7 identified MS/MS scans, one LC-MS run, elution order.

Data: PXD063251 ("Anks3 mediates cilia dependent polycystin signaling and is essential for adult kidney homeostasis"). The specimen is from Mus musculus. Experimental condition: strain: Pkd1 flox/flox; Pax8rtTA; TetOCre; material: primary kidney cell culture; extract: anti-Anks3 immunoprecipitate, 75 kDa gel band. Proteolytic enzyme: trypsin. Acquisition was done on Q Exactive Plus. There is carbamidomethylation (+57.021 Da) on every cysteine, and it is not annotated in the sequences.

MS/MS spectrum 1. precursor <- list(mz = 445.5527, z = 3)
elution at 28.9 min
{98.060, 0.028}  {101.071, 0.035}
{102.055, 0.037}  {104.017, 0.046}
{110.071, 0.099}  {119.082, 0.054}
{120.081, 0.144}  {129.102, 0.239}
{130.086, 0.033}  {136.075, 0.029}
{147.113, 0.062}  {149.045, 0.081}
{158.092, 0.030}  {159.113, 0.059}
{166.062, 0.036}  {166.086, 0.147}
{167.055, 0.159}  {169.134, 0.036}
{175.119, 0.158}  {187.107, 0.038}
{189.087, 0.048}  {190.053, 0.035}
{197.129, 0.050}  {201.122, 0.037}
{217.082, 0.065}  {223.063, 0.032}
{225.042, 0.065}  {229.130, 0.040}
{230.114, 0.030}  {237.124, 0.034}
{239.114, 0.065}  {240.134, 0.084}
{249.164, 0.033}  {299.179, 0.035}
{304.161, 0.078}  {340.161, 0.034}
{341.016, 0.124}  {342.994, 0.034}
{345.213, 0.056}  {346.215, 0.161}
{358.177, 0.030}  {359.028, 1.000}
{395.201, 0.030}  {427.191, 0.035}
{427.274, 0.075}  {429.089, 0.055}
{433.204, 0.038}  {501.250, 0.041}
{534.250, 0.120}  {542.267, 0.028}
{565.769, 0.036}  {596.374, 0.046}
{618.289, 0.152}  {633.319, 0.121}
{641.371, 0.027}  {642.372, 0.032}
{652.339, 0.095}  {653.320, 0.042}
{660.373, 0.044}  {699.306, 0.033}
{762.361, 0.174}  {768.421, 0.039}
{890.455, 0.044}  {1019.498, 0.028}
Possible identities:
1) VSEEKEVTEER | 0.99
Monoisotopic mass: 1333.6361 Da
Interpreted peaks: {"102.055": "E immonium", "158.092": "y1-NH3", "159.113": "a2", "175.119": "y1", "187.107": "b2", "304.161": "y2", "433.204": "y3", "501.250": "y8-H2O++", "534.250": "y4", "565.769": "y9-H2O++", "618.289": "y10++", "633.319": "y5", "762.361": "y6", "890.455": "y7", "1019.498": "y8"}

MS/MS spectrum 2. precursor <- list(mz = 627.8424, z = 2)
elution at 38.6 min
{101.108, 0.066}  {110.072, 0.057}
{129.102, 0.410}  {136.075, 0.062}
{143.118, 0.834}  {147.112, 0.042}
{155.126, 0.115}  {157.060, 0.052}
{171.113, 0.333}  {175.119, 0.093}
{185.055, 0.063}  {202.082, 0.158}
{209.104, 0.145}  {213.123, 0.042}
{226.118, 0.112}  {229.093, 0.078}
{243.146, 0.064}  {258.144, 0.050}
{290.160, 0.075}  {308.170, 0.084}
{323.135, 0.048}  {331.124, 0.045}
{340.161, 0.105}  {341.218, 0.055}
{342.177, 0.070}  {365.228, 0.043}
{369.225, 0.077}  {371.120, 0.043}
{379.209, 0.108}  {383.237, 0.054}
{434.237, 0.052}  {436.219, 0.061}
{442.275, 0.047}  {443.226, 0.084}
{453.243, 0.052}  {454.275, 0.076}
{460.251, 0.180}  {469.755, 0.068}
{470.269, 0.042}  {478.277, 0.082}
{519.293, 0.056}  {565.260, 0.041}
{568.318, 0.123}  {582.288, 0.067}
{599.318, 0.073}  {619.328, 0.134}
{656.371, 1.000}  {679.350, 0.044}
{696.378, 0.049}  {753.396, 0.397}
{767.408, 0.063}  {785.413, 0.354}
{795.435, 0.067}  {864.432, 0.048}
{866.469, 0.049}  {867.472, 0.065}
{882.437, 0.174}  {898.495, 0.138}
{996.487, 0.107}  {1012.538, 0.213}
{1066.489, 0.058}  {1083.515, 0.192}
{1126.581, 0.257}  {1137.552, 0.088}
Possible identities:
1) KNNLEPVPSTR | 0.99
Monoisotopic mass: 1253.6728 Da
Organism: Mus musculus
Interpreted peaks: {"101.108": "a1", "175.119": "y1", "226.118": "b2-NH3", "243.146": "b2", "340.161": "b3-NH3", "342.177": "internal-NNL", "442.275": "a4", "443.226": "y4-NH3", "453.243": "b4-NH3", "460.251": "y4", "470.269": "b4", "582.288": "b5-NH3", "599.318": "b5", "619.328": "precursor-NH3++", "656.371": "y6", "767.408": "y7-H2O", "785.413": "y7", "795.435": "b7", "898.495": "y8", "1012.538": "y9", "1126.581": "y10"}

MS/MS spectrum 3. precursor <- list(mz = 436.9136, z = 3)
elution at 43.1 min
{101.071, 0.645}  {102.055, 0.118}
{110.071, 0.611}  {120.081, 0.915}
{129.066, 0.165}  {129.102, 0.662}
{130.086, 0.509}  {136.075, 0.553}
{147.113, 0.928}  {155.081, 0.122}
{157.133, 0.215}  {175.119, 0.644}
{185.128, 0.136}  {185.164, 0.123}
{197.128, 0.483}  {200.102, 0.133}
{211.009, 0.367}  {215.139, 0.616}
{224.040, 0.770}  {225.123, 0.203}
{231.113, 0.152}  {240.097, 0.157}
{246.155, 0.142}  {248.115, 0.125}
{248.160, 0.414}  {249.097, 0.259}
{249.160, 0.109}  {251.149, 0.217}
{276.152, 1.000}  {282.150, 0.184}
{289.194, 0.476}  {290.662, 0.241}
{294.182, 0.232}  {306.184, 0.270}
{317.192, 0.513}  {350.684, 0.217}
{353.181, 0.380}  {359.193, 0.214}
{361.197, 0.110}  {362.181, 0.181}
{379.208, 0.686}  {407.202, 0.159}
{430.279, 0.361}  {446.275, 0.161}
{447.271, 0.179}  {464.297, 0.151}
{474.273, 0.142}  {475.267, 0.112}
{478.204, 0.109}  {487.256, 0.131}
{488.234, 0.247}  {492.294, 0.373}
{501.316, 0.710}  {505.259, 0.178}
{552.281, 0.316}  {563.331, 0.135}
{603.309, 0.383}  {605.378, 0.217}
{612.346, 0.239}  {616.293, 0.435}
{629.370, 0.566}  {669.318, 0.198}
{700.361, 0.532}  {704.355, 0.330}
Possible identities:
1) LQHLLAQQETK | 0.99
Monoisotopic mass: 1307.7197 Da
Interpreted peaks: {"101.071": "Q immonium", "102.055": "E immonium", "110.071": "H immonium", "129.102": "y1-H2O", "130.086": "y1-NH3", "147.113": "y1", "225.123": "b2-NH3", "248.160": "y2", "359.193": "y3-H2O", "361.197": "b3-H2O", "362.181": "b3-NH3", "379.208": "b3", "464.297": "a4", "475.267": "b4-NH3", "487.256": "y4-H2O", "488.234": "y4-NH3", "492.294": "b4", "505.259": "y4", "605.378": "b5", "616.293": "y5-NH3", "704.355": "y6"}

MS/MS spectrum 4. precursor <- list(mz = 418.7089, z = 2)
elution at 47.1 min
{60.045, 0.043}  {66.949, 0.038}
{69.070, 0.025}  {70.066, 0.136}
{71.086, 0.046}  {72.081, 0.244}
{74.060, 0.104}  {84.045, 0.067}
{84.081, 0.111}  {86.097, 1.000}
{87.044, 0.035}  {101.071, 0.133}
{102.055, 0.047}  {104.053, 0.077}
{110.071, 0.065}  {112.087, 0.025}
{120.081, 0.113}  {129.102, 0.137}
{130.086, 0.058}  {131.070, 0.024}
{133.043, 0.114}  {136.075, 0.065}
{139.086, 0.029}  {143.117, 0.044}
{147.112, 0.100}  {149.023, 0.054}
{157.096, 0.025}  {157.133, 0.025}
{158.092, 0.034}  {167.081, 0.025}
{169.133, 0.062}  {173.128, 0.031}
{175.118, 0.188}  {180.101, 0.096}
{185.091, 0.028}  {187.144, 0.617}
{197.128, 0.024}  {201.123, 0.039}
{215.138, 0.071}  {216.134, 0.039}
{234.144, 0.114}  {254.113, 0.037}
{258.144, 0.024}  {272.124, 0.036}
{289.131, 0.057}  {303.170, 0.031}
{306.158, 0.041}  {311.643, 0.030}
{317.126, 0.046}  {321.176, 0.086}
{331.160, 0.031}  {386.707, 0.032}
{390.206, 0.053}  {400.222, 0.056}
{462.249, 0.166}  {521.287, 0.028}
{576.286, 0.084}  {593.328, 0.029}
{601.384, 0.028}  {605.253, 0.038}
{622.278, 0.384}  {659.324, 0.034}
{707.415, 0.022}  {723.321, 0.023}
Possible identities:
1) TLCGVMR | 0.95
Monoisotopic mass: 835.4044 Da
Organism: Mus musculus
Interpreted peaks: {"72.081": "V immonium", "74.060": "a1", "86.097": "L/I immonium", "104.053": "M immonium", "112.087": "R-NH3 immonium", "129.102": "internal-GV-CO", "133.043": "C(cam) immonium", "157.096": "internal-GV", "158.092": "y1-NH3", "175.118": "y1", "187.144": "a2", "197.128": "b2-H2O", "215.138": "b2", "289.131": "y2-NH3", "306.158": "y2", "311.643": "y5++", "317.126": "internal-CGV", "462.249": "y4", "605.253": "y5-NH3", "622.278": "y5"}

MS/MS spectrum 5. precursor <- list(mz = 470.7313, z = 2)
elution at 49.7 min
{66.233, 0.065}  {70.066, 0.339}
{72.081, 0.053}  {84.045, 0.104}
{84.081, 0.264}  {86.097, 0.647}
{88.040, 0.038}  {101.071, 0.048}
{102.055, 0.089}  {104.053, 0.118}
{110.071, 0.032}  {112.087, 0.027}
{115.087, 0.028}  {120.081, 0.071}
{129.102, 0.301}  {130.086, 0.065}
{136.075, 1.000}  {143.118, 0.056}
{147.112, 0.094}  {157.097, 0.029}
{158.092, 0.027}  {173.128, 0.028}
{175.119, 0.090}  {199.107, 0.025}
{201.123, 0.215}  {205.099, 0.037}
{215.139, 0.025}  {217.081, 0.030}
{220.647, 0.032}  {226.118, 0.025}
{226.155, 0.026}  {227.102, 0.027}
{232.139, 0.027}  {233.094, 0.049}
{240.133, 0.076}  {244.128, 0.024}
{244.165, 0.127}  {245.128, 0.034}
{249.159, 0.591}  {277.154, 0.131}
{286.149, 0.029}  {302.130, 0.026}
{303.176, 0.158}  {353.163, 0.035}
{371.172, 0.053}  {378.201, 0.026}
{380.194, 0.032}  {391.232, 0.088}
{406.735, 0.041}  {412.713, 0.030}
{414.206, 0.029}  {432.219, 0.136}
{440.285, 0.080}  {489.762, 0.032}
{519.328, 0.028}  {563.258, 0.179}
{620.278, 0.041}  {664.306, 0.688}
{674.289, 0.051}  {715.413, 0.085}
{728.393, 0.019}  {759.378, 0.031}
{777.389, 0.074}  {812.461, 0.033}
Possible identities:
1) YLTMEAGR | 0.99
Monoisotopic mass: 939.4484 Da
Interpreted peaks: {"84.045": "E-H2O immonium", "86.097": "L/I immonium", "102.055": "E immonium", "104.053": "M immonium", "112.087": "R-NH3 immonium", "136.075": "Y immonium", "158.092": "y1-NH3", "175.119": "y1", "205.099": "internal-TM-CO", "215.139": "internal-LT", "232.139": "y2", "233.094": "internal-TM", "249.159": "a2", "277.154": "b2", "286.149": "y3-NH3", "303.176": "y3", "378.201": "b3", "380.194": "y7-H2O++", "414.206": "y4-H2O", "432.219": "y4", "563.258": "y5", "620.278": "b5-H2O", "664.306": "y6", "759.378": "y7-H2O", "777.389": "y7"}

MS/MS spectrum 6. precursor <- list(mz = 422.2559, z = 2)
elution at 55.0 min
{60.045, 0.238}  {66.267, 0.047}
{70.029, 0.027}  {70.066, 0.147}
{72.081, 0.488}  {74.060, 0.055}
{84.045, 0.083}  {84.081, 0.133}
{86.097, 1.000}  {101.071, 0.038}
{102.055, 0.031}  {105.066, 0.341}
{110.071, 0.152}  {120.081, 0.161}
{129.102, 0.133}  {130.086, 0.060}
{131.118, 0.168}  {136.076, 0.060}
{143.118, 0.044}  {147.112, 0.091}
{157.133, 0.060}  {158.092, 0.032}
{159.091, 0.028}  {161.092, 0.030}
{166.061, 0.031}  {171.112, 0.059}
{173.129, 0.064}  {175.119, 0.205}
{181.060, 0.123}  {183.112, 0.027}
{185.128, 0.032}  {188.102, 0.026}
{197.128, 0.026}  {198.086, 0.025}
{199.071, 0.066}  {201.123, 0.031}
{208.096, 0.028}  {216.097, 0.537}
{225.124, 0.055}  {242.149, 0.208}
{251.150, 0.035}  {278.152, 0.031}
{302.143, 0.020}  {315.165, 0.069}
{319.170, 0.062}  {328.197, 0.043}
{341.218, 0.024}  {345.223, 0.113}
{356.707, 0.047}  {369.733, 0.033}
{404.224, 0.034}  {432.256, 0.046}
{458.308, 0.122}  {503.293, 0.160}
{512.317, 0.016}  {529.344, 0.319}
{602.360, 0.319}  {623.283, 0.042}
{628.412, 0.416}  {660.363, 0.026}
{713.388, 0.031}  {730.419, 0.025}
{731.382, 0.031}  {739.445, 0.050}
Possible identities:
1) LQVALGSR | 0.99
Monoisotopic mass: 842.4974 Da
Organism: Mus musculus
Interpreted peaks: {"60.045": "S immonium", "72.081": "V immonium", "84.045": "Q-NH3 immonium", "86.097": "L/I immonium", "101.071": "Q immonium", "158.092": "y1-NH3", "175.119": "y1", "225.124": "b2-NH3", "242.149": "b2", "302.143": "y3-NH3", "319.170": "y3", "341.218": "b3", "356.707": "y7-H2O++", "432.256": "y4", "503.293": "y5", "602.360": "y6", "713.388": "y7-NH3", "730.419": "y7"}

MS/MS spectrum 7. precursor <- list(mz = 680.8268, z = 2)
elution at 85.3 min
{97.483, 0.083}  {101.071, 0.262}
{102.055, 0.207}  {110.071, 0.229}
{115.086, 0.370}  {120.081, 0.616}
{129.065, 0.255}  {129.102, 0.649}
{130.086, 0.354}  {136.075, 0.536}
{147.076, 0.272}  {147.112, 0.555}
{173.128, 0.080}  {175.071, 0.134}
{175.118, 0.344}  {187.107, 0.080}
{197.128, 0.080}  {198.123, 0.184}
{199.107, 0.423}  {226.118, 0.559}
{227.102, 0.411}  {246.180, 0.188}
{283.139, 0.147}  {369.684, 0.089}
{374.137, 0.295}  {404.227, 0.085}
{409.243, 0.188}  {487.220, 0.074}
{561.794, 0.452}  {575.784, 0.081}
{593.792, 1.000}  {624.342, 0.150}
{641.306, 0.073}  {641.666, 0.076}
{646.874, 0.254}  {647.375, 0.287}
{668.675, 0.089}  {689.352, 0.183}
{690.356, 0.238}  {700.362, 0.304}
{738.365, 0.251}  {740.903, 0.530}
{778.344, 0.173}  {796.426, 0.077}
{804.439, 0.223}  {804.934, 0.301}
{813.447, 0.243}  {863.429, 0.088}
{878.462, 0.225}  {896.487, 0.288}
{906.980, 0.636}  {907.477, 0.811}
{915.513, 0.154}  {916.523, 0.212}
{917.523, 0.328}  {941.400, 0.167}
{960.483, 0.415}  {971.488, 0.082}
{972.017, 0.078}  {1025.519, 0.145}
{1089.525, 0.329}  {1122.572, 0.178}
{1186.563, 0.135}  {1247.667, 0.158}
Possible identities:
1) SSPEM(+15.99)LYQYVK | 0.99
Monoisotopic mass: 1359.6381 Da
Organism: Mus musculus
Interpreted peaks: {"101.071": "Q immonium", "102.055": "E immonium", "129.102": "y1-H2O", "130.086": "y1-NH3", "136.075": "Y immonium", "147.076": "a2", "147.112": "y1", "175.071": "b2", "246.180": "y2", "374.137": "internal-PEM(+15.99)", "409.243": "y3", "487.220": "internal-PEM(+15.99)L", "561.794": "y9-CH4SO++", "593.792": "y9++", "700.362": "y5", "778.344": "internal-PEM(+15.99)LYQ", "796.426": "y6-NH3", "813.447": "y6", "896.487": "y7-CH4SO", "960.483": "y7", "1089.525": "y8", "1122.572": "y9-CH4SO"}